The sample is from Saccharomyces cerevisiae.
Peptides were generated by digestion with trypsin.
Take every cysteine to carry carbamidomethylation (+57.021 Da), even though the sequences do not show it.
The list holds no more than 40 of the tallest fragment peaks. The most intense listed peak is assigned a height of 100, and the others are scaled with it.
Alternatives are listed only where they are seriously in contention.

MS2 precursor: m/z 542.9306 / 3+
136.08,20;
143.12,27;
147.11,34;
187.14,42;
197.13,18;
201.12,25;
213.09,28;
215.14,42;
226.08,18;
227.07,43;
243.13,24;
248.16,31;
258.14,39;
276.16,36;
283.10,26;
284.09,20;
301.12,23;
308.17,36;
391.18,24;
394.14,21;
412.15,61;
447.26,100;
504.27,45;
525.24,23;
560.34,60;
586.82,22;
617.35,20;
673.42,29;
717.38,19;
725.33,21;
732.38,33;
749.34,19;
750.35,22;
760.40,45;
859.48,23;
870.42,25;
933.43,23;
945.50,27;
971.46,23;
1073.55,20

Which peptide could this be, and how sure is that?
- LGHIQEGCDILDEK, probability 0.99

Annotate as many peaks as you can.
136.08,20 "?";
143.12,27 "a2";
147.11,34 "y1";
187.14,42 "?";
197.13,18 "?";
201.12,25 "?";
213.09,28 "?";
215.14,42 "?";
226.08,18 "?";
227.07,43 "?";
243.13,24 "?";
248.16,31 "?";
258.14,39 "y2-H2O";
276.16,36 "y2";
283.10,26 "?";
284.09,20 "?";
301.12,23 "?";
308.17,36 "b3";
391.18,24 "y3";
394.14,21 "?";
412.15,61 "?";
447.26,100 "?";
504.27,45 "y4";
525.24,23 "?";
560.34,60 "?";
586.82,22 "?";
617.35,20 "y5";
673.42,29 "?";
717.38,19 "?";
725.33,21 "?";
732.38,33 "y6";
749.34,19 "?";
750.35,22 "?";
760.40,45 "?";
859.48,23 "?";
870.42,25 "?";
933.43,23 "?";
945.50,27 "?";
971.46,23 "?";
1073.55,20 "?"

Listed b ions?
b3.

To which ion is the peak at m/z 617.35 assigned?
m/z 617.35 is labelled y5, which refers to the last 5 residues (ILDEK), charge 1+.

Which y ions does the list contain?
y1, y2, y3, y4, y5 and y6.

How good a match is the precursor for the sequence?
Using the theoretical m/z of 542.9313, one obtains an error of -1.2 ppm.